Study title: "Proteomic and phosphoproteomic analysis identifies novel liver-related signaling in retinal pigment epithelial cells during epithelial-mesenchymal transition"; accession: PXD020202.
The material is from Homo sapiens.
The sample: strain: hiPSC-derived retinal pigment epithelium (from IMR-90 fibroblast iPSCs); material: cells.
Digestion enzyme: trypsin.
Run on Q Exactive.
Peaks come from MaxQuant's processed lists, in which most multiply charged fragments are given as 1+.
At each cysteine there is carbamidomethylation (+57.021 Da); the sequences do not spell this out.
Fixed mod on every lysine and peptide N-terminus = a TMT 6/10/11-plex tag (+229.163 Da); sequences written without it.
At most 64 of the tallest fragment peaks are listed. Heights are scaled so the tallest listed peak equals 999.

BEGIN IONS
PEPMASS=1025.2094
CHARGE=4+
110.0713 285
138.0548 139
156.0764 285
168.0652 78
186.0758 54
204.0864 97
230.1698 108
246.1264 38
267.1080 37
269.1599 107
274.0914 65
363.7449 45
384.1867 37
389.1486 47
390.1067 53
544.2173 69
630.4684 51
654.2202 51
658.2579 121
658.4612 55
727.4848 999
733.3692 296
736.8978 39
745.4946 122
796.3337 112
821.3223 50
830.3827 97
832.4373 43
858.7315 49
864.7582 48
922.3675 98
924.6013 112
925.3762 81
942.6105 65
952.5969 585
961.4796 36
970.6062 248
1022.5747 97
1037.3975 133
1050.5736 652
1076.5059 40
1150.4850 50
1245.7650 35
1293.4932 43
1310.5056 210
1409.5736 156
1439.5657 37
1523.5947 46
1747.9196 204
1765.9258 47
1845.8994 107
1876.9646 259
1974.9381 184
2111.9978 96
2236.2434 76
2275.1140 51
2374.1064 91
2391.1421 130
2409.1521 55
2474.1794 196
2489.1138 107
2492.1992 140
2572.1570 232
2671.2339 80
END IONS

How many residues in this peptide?
The peptide has 30 residues.

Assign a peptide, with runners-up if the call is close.
AKS(ph)PQPPVEEEDEHFDDTVVCLDTYNCDLH
Assignment confidence: 99%

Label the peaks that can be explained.
110.0713 immonium H
156.0764 y1
230.1698 intact tag
267.1080 internal EH
269.1599 y2
384.1867 y3
389.1486 internal CLD
390.1067 internal NCD
544.2173 y4
630.4684 a2
658.2579 y5
658.4612 b2
727.4848 b3-H3PO4
736.8978 b9²⁺
821.3223 y6
830.3827 b17³⁺
922.3675 y7
952.5969 b5-H3PO4
1022.5747 a5
1037.3975 y8
1050.5736 b5
1150.4850 y9
1245.7650 b8-H3PO4
1293.4932 y10-NH3
1310.5056 y10
1409.5736 y11
1747.9196 b12-H3PO4
1845.8994 b12
1876.9646 b13-H3PO4
1974.9381 b13
2111.9978 b14
2374.1064 b16
2391.1421 b17-H3PO4
2489.1138 b17
2492.1992 b18-H3PO4
2572.1570 b18-H2O
2671.2339 b19-H2O

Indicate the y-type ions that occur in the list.
y1, y2, y3, y4, y5, y6, y7, y8, y9, y10 and y11.

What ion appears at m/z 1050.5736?
m/z 1050.5736 corresponds to b5, i.e. the first 5 residues (AKSPQ), charge 1+.

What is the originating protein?
Heterogeneous nuclear ribonucleoprotein U (HNRNPU, Q00839), residues 269 to 298.